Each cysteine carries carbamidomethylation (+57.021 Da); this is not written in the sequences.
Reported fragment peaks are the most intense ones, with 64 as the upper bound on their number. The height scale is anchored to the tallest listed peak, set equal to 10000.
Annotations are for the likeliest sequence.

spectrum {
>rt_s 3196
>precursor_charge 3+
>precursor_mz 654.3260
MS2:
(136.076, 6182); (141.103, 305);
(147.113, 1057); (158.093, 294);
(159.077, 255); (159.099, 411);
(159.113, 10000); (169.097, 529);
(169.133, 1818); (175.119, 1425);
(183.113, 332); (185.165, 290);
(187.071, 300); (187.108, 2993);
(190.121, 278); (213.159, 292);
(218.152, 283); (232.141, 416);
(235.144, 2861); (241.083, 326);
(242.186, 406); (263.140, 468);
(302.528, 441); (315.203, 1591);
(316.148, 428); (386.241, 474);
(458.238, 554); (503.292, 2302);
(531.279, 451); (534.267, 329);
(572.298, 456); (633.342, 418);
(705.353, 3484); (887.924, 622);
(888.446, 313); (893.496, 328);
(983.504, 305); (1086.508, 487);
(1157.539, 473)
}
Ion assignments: 175.119 (y1); 503.292 (y5); 705.353 (y7); 887.924 (y17++); 187.108 (b2); 316.148 (b3); 1086.508 (b10); 1157.539 (b11); 158.093 (y1-NH3); 169.097 (b2-H2O); 159.113 (a2); 159.077 (internal AS); 187.071 (internal EG)
Ranked matches:
- SVEEGERIGEAVSDASGLR - probable, 90%
Mods: none; Calculated monoisotopic mass: 1959.9498 Da; Precursor mass error: +3.3 ppm; Backbone bonds with an ion: 7 of 18; Observed mass: 1959.956 Da; Residues whose order the peaks leave open: S1-V2, E4-E10, S13-D14, A15-L18

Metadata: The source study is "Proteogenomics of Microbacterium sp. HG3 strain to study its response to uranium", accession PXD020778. The sample analysed here came from Microbacterium sp. Experimental condition: strain: HG3. Protein digestion was performed with trypsin. The data come from Q Exactive HF.